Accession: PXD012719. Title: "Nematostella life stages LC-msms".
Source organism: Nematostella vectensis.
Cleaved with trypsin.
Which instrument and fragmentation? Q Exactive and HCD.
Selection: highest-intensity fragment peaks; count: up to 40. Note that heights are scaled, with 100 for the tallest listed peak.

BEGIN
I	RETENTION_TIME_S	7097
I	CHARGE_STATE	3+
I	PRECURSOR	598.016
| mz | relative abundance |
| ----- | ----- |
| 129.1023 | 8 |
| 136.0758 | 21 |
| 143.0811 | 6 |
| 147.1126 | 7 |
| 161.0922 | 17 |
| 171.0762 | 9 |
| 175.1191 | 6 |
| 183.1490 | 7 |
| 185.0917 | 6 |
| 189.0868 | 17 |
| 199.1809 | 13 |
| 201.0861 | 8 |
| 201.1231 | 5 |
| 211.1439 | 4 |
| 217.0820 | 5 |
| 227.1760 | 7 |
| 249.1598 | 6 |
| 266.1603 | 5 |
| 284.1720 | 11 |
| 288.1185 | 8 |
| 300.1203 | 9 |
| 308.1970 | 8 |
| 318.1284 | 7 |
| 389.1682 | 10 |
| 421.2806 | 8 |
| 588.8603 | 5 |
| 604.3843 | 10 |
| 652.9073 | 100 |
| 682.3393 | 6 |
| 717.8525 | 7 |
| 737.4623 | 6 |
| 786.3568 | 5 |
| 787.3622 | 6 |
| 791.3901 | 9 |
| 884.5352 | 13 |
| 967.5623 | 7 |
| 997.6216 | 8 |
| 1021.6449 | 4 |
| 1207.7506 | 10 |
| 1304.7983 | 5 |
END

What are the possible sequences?
* TSEAVPPIIFLQVLHK	confident, 99%

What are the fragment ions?
| m/z | ion |
|---|---|
| 147.1126 | y1 |
| 284.1720 | y2 |
| 737.4623 | y6 |
| 884.5352 | y7 |
| 997.6216 | y8 |
| 1207.7506 | y10 |
| 604.3843 | y10^2+ |
| 1304.7983 | y11 |
| 652.9073 | y11^2+ |
| 189.0868 | b2 |
| 318.1284 | b3 |
| 389.1682 | b4 |
| 682.3393 | b7 |
| 129.1023 | y1-H2O |
| 266.1603 | y2-H2O |
| 171.0762 | b2-H2O |
| 300.1203 | b3-H2O |
| 161.0922 | a2 |
| 183.1490 | int. PI-CO |
| 199.1809 | int. II-CO |
| 201.0861 | int. EA |
| 211.1439 | int. PI |
| 217.0820 | int. SE |
| 227.1760 | int. II |
| 288.1185 | int. SEA |
| 308.1970 | int. PPI |
| 421.2806 | int. PPII |

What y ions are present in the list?
y1, y2, y6, y7, y8, y10 and y11.

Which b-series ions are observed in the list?
b2, b3, b4 and b7.

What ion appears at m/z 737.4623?
mz=737.4623; ion=y6; description=the last 6 residues (LQVLHK), charge 1+

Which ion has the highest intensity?
m/z 652.9073 is assigned as y11^2+, that is, the last 11 residues (PPIIFLQVLHK), charge 2+.